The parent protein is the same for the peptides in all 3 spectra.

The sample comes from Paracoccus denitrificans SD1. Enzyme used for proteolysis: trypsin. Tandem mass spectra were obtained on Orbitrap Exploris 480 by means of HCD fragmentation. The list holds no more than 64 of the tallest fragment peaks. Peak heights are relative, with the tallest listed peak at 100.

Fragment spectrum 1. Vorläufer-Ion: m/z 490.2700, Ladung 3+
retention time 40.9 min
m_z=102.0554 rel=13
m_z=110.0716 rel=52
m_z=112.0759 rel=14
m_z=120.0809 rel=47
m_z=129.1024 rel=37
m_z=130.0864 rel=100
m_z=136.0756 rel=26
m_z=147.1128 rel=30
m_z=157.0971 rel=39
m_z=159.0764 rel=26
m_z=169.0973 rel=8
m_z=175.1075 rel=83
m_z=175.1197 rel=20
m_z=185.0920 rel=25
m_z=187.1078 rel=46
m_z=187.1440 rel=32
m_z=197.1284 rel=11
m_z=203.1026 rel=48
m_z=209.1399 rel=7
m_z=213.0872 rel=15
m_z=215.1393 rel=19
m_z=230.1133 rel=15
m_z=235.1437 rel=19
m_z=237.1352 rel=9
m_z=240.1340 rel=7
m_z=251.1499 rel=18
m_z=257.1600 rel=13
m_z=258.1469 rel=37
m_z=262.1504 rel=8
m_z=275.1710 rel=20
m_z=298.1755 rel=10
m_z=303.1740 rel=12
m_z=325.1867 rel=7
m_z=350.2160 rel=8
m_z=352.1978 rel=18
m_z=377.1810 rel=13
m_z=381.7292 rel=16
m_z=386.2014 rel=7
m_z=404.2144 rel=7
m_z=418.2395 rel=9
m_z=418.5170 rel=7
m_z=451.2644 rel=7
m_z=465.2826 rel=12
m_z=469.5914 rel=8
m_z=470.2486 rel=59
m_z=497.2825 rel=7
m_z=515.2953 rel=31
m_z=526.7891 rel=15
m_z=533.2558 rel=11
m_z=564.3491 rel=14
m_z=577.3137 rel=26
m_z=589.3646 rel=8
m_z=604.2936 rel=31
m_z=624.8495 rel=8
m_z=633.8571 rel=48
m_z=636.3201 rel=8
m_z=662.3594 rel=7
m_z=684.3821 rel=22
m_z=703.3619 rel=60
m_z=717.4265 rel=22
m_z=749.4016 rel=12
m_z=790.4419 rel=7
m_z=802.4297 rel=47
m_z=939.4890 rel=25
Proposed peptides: {"TTLTLHVVAEEQK": "99%"}
Ion assignments: 102.0554: immonium E, 110.0716: immonium H, 129.1024: y1-H2O, 130.0864: y1-NH3, 147.1128: y1, 175.1075: a2, 185.0920: b2-H2O, 187.1440: internal TL-CO, 197.1284: internal TL-H2O, 203.1026: b2, 209.1399: internal HV-CO, 215.1393: internal TL, 237.1352: internal HV, 251.1499: internal LH, 257.1600: y2-H2O, 258.1469: y2-NH3, 275.1710: y2, 298.1755: b3-H2O, 325.1867: b6-H2O²⁺, 350.2160: internal LHV, 352.1978: internal TLH, 386.2014: y3-H2O, 404.2144: y3, 451.2644: internal TLHV, 465.2826: internal LTLH, 470.2486: y8²⁺, 526.7891: y9²⁺, 533.2558: y4, 577.3137: y10²⁺, 604.2936: y5, 624.8495: y11-H2O²⁺, 633.8571: y11²⁺, 684.3821: y12²⁺, 703.3619: y6, 802.4297: y7, 939.4890: y8

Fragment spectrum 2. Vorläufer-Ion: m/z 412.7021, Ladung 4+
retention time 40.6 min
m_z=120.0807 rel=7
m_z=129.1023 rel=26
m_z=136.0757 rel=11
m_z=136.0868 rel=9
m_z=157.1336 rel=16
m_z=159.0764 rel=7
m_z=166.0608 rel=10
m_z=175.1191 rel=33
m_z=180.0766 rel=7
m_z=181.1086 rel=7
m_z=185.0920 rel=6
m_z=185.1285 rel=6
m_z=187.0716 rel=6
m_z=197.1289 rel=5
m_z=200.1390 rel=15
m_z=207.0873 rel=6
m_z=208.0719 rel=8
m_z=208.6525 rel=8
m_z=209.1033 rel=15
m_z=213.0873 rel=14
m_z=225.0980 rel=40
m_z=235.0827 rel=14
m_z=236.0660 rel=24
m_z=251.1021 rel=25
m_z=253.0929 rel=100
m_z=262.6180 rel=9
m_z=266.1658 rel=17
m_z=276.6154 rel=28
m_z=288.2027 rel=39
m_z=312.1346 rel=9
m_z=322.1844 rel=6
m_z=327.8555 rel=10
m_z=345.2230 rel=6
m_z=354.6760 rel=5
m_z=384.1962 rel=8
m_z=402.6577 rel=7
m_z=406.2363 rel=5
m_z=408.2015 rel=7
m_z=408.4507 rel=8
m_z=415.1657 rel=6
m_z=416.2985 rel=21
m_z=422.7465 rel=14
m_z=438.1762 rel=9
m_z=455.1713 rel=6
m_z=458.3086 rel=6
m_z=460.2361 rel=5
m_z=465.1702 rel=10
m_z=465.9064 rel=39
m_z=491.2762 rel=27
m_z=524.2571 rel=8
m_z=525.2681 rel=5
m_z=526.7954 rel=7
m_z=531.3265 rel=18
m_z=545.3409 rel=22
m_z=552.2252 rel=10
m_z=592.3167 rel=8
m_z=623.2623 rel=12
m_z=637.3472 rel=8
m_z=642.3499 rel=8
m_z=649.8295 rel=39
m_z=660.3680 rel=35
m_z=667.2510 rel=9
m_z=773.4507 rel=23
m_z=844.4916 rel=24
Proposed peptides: {"DHPDMAHAIEDKIR": "99%"}
Ion assignments: 157.1336: internal AI-CO, 175.1191: y1, 181.1086: internal AH-CO, 185.0920: internal PD-CO, 185.1285: internal AI, 200.1390: y3-NH3²⁺, 208.6525: y3²⁺, 209.1033: internal AH, 213.0873: internal PD, 225.0980: a2, 235.0827: b2-H2O, 253.0929: b2, 266.1658: y4²⁺, 288.2027: y2, 322.1844: internal HAI, 327.8555: y8³⁺, 402.6577: b7²⁺, 408.2015: prec-H2O⁴⁺, 408.4507: prec-NH3⁴⁺, 415.1657: internal PDMA, 416.2985: y3, 422.7465: y7²⁺, 438.1762: b8²⁺, 455.1713: internal DMAH, 465.1702: b4, 465.9064: y12³⁺, 491.2762: y8²⁺, 526.7954: y9²⁺, 531.3265: y4, 552.2252: internal PDMAH, 592.3167: y10²⁺, 623.2623: internal PDMAHA, 649.8295: y11²⁺, 660.3680: y5, 667.2510: b6, 773.4507: y6, 844.4916: y7

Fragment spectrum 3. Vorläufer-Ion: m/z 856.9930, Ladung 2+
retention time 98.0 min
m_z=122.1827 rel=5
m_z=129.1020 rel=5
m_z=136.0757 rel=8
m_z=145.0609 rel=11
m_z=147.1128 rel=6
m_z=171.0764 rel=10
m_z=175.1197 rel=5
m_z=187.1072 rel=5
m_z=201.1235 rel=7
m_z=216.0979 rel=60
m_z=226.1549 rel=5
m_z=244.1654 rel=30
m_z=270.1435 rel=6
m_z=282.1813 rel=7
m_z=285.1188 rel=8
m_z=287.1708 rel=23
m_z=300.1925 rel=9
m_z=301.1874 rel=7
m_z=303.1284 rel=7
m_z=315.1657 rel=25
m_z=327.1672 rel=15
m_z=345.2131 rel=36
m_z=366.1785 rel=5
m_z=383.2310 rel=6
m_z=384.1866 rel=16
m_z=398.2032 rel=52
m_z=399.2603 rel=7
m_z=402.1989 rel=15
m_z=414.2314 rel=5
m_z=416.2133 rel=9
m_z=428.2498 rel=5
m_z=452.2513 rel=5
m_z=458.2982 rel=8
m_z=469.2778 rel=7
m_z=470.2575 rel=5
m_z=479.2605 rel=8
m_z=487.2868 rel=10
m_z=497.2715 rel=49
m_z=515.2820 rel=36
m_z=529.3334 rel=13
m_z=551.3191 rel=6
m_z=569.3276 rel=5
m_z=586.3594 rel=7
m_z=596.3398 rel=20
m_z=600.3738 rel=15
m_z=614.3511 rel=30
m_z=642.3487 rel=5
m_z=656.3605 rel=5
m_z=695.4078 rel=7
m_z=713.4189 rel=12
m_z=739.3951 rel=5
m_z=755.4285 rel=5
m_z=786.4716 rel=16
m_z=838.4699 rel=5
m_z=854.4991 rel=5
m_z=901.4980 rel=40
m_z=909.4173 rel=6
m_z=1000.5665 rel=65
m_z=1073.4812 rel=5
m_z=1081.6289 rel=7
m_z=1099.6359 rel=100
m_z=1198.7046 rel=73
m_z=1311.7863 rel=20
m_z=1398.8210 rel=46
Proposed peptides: {"SGAVSLVVVDSVAALTPK": "99%"}
Ion assignments: 129.1020: y1-H2O, 145.0609: b2, 147.1128: y1, 187.1072: internal VS, 201.1235: internal SL, 216.0979: b3, 226.1549: y2-H2O, 244.1654: y2, 282.1813: internal VSL-H2O, 287.1708: a4, 300.1925: internal VSL, 315.1657: b4, 345.2131: y3, 383.2310: internal ALTP, 384.1866: b5-H2O, 399.2603: internal VSLV, 402.1989: b5, 458.2982: y4, 487.2868: a6, 497.2715: b6-H2O, 515.2820: b6, 529.3334: y5, 586.3594: a7, 596.3398: b7-H2O, 600.3738: y6, 614.3511: b7, 695.4078: b8-H2O, 713.4189: b8, 786.4716: y8, 901.4980: y9, 1000.5665: y10, 1081.6289: y11-H2O, 1099.6359: y11, 1198.7046: y12, 1311.7863: y13, 1398.8210: y14

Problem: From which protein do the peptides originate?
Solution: Protein RecA (recA, P95469).

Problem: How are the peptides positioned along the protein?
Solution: TTLTLHVVAEEQK (85-97), SGAVSLVVVDSVAALTPK (147-164), DHPDMAHAIEDKIR (323-336).

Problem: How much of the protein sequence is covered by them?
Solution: Covered: 45 of 356 residues = 13%.